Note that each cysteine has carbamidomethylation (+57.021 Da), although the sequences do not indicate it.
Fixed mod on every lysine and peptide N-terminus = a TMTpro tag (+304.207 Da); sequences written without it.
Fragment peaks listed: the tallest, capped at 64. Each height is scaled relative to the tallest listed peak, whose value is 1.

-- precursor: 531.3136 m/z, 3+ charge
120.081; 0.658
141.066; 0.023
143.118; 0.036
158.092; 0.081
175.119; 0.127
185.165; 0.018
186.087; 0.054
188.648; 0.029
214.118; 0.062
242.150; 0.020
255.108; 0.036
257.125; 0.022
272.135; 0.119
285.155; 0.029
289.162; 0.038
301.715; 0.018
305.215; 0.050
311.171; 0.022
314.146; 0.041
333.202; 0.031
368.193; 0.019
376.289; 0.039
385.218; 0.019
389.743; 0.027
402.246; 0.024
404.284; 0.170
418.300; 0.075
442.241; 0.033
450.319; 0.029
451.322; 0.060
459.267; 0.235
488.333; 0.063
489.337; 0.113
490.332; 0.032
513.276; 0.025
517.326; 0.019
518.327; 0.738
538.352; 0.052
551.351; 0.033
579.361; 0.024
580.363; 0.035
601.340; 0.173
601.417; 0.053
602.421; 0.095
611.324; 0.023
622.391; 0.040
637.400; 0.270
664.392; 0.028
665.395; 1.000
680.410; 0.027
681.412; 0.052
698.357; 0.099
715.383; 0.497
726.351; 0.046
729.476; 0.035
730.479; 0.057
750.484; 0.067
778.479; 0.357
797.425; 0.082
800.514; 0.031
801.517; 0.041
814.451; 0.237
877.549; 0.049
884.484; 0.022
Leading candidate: VNFLVNAAGINR
Conf.: 99%
Error: +1.4 ppm | Share of listed intensity explained: 81% | Backbone bonds with an ion: 10 of 11 | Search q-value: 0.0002 | Observed mass: 1590.919 Da
Fragment matches: 120.08 [imm. F]; 158.09 [y1-NH3]; 175.12 [y1]; 186.09 [internal NA]; 214.12 [internal VN]; 242.15 [internal AGI]; 257.13 [internal NAA]; 272.14 [y2-NH3]; 285.16 [internal VNA]; 289.16 [y2]; 305.22 [tag ion]; 314.15 [internal NAAG]; 376.29 [a1]; 385.22 [y3-NH3]; 402.25 [y3]; 404.28 [b1]; 442.24 [y4-NH3]; 459.27 [y4]; 490.33 [a2]; 513.28 [y5-NH3]; 518.33 [b2]; 601.34 [y6]; 637.40 [a3]; 665.40 [b3]; 698.36 [y7-NH3]; 715.38 [y7]; 750.48 [a4]; 778.48 [b4]; 797.43 [y8-NH3]; 814.45 [y8]; 877.55 [b5]

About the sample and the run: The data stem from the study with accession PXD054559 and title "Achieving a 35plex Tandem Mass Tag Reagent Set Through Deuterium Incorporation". Species of origin: Homo sapiens. Sample conditions: material: cells. Cleavage enzyme: trypsin. Tandem mass spectra were obtained by HCD.